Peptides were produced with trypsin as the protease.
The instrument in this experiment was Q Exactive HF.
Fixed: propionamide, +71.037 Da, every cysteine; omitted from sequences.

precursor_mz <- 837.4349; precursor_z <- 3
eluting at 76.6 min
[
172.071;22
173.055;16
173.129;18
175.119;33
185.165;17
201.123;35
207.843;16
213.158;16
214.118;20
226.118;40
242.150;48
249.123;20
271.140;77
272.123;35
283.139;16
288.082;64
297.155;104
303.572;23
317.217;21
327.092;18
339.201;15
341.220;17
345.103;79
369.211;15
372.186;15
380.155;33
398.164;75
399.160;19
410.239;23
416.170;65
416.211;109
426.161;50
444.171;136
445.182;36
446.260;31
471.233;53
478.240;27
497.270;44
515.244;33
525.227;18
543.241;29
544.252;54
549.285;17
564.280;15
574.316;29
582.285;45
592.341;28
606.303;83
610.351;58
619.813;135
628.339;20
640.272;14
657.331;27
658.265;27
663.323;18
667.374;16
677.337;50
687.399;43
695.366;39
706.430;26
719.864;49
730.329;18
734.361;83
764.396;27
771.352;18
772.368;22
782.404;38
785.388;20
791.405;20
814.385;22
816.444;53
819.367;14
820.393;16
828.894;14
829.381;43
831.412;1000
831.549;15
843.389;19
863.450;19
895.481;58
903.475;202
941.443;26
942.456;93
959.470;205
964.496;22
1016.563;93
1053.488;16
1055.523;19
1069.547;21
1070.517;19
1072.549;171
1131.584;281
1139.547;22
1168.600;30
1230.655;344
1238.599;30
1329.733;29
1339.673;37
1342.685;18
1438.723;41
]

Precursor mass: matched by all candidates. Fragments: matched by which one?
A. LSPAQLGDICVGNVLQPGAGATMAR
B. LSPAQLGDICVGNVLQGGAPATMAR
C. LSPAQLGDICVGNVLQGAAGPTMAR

Choice A, LSPAQLGDICVGNVLQPGAGATMAR.

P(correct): 99%
Annotation: 175.119: y1; 478.240: y4; 549.285: y5; 606.303: y6; 677.337: y7; 734.361: y8; 831.412: y9; 416.211: y9++; 959.470: y10; 1072.549: y11; 1342.685: y14; 201.123: b2; 369.211: b4; 497.270: b5; 610.351: b6; 667.374: b7; 782.404: b8; 895.481: b9; 1069.547: b10; 1168.600: b11; 1339.673: b13; 1438.723: b14; 814.385: y9-NH3; 942.456: y10-NH3; 471.233: y10-H2O++; 1055.523: y11-NH3; 663.323: y14-NH3++; 592.341: b6-H2O; 764.396: b8-H2O; 173.129: a2; 341.220: a4; 172.071: int. GN; 173.055: int. GD; 185.165: int. VL-CO; 213.158: int. VL; 214.118: int. NV; 226.118: int. QP; 242.150: int. QL; 271.140: int. VGN; 283.139: int. QPG; 297.155: int. PAQ; 339.201: int. LQP; 410.239: int. PAQL; 445.182: int. CVGN; 582.285: int. PAQLGD